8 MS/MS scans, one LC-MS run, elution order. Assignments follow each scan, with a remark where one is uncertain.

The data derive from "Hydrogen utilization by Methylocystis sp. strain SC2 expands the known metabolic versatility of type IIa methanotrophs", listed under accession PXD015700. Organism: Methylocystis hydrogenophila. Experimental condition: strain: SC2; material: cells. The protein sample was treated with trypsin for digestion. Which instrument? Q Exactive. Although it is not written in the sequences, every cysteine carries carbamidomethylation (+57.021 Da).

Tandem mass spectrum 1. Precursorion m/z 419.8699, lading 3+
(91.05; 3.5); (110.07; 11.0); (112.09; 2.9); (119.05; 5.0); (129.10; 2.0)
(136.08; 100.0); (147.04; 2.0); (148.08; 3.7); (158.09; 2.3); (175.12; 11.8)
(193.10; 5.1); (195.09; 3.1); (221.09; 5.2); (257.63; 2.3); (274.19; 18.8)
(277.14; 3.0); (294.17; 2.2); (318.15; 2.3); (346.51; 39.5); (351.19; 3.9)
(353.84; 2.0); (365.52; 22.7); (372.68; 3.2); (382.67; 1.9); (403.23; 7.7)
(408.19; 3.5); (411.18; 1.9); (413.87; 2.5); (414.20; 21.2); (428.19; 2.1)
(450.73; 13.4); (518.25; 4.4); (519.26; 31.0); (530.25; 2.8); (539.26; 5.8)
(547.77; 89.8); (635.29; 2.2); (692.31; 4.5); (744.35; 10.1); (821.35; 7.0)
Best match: unidentified
Measured neutral mass: 1256.588 Da

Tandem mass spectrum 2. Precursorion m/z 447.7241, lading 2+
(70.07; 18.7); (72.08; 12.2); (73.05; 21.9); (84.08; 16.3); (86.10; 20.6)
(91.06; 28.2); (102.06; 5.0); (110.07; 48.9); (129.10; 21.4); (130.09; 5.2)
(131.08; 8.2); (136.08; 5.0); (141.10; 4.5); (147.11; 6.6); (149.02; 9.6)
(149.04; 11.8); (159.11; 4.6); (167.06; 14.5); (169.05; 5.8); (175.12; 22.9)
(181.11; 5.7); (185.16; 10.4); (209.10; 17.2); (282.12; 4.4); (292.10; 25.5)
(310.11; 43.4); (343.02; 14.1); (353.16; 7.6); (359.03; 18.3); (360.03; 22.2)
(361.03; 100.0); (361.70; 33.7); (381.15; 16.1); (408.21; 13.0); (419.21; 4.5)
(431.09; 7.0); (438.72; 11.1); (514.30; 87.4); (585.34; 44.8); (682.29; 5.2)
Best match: no confident match
Measured neutral mass: 893.434 Da

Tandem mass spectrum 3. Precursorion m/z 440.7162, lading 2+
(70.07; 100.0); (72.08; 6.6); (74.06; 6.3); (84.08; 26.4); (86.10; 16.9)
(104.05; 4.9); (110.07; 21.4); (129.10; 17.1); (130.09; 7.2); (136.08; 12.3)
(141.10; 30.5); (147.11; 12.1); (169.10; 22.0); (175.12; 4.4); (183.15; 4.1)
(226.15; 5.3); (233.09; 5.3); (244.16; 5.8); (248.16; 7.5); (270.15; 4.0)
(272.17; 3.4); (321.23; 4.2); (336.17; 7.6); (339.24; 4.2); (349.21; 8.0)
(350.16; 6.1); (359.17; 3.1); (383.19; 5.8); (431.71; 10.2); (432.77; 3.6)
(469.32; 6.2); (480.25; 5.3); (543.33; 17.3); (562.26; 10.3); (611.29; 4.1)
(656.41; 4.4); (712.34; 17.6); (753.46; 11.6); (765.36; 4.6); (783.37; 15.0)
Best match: PATMMTTK, 0.99
Elemental formula: C36H65N9O12S2; Calculated mass: 879.4194 Da; Matched intensity: 65%; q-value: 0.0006; Measured neutral mass: 879.418 Da
Explained peaks: imm(P) (70.07) | imm(T) (74.06) | imm(K-NH3) (84.08) | imm(M) (104.05) | y1-H2O (129.10) | y1-NH3 (130.09) | a2 (141.10) | y1 (147.11) | b2 (169.10) | TM internal (233.09) | y2 (248.16) | b3 (270.15) | y3 (349.21) | p-H2O 2+ (431.71) | y4 (480.25) | y5 (611.29) | y6 (712.34) | y7-H2O (765.36) | y7 (783.37)

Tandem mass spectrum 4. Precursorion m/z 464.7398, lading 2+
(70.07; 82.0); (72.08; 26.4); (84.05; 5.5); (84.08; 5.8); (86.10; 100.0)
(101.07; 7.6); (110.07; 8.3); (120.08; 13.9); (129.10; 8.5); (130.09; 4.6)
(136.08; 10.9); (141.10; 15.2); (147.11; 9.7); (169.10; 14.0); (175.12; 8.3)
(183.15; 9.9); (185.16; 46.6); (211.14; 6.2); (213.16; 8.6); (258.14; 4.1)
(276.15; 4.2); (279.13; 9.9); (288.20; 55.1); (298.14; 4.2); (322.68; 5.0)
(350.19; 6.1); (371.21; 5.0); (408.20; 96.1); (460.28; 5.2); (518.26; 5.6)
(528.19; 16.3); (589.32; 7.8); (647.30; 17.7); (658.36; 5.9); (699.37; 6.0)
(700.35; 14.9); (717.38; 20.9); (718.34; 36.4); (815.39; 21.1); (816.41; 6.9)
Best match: none found
Measured neutral mass: 927.465 Da

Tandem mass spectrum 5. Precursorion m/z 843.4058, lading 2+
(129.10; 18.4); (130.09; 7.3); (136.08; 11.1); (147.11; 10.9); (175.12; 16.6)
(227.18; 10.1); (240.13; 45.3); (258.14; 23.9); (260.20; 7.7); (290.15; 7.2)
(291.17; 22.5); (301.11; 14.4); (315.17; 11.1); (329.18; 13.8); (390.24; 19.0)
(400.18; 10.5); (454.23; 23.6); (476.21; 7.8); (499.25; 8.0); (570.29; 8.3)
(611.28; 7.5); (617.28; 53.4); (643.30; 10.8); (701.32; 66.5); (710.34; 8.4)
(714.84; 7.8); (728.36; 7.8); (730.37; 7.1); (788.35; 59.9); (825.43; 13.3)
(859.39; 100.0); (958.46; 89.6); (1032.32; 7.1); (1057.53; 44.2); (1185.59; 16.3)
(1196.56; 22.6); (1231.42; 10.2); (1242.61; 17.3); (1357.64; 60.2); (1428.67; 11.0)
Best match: none found
Measured neutral mass: 1684.797 Da

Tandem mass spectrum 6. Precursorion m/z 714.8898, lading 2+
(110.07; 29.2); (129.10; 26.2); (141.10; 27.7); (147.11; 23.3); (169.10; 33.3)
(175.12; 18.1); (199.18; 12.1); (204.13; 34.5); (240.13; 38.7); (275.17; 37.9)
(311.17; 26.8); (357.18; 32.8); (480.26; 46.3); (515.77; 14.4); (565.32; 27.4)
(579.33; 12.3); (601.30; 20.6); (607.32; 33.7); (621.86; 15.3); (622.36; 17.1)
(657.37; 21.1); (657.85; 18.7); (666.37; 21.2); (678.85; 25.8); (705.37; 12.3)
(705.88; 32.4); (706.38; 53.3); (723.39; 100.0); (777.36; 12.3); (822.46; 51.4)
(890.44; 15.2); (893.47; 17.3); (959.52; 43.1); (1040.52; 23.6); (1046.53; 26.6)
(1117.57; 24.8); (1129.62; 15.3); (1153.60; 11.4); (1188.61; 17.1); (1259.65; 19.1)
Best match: ILGNHGVDYAIAGK via the M+1 peak, 0.99
Elemental formula: C64H102N18O19; Calculated mass: 1426.7569 Da; Matched intensity: 34%; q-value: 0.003; Measured neutral mass: 1427.765 Da (M+1 peak)
Explained peaks: imm(H) (110.07) | y1-H2O (129.10) | y1 (147.11) | a2 (199.18) | y2 (204.13) | y3 (275.17) | y10 2+ (515.77) | y12 2+ (601.30) | y6 (622.36) | p-H2O 2+ (705.37) | p-NH3 2+ (705.88) | p-NH3 2+ iso1 (706.38) | y9 (893.47) | b10 (1040.52) | b11 (1153.60)

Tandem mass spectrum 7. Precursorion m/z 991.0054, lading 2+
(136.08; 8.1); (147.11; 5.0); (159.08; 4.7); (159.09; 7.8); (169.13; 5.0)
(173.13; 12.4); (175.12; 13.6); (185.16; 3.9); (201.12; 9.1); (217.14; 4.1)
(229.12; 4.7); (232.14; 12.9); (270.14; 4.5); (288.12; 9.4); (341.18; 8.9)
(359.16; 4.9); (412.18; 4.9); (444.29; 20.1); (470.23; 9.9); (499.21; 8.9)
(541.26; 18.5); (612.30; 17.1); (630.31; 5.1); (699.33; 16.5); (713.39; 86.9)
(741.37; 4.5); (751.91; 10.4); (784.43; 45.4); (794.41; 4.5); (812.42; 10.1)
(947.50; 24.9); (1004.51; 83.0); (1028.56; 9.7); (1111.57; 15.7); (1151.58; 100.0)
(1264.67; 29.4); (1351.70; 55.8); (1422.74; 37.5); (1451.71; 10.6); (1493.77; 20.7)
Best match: no peptide assigned
Measured neutral mass: 1979.996 Da

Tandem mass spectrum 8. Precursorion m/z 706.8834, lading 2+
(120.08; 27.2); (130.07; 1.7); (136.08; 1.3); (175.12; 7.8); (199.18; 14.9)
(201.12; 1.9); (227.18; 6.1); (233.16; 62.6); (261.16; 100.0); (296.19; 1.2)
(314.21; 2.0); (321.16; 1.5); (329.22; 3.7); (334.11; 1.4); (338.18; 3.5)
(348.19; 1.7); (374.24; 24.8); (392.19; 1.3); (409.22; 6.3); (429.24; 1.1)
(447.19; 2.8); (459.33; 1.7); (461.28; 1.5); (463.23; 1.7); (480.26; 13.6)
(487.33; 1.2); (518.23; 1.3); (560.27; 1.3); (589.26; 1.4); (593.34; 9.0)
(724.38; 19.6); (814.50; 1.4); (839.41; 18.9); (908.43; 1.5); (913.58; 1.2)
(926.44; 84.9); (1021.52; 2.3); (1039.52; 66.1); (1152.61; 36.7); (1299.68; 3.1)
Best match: no peptide assigned
Measured neutral mass: 1411.752 Da